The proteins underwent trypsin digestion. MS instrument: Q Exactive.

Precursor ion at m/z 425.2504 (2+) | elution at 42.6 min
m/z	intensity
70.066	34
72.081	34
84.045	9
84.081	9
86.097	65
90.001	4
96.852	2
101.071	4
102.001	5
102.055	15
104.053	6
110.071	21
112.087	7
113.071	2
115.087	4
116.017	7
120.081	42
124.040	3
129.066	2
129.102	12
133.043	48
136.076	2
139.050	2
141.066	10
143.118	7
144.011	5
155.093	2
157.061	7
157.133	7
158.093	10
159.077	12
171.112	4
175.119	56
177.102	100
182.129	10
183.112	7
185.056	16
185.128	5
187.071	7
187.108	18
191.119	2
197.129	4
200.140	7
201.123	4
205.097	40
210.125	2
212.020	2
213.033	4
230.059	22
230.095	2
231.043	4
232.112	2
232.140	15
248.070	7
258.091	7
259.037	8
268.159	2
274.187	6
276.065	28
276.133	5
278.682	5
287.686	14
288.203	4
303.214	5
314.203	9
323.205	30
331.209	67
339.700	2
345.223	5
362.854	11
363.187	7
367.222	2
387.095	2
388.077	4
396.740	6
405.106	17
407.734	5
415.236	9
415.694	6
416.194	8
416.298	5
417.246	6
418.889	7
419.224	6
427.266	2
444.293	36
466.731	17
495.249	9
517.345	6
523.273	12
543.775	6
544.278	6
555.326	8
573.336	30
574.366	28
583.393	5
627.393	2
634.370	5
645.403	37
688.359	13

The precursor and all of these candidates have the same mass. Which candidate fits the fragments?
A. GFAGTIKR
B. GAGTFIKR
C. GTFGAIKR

(A)
How many b and y ions does each candidate match? 11 for A, 5 for B and 5 for C.

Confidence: 0.99
Annotated peaks: immonium K-NH3 84.081, immonium L/I 86.097, immonium R-NH3 112.087, immonium F 120.081, y_1-NH3 158.093, y_1 175.119, a_2 177.102, b_2 205.097, b_3 276.133, y_5-H2O^2+ 278.682, y_5^2+ 287.686, y_2 303.214, y_6-H2O^2+ 314.203, y_6^2+ 323.205, y_7^2+ 396.740, b_5-H2O 416.194, y_3 416.298, y_4 517.345, y_5 574.366, y_6-H2O 627.393, y_6 645.403
Probable co-eluting peptide: C(+57.02)DELGVR, 2+, precursor 424.70. Ions: y_2 274.187, b_2 276.065, y_3 331.209, b_3 405.106, y_4 444.293, y_5 573.336, y_6 688.359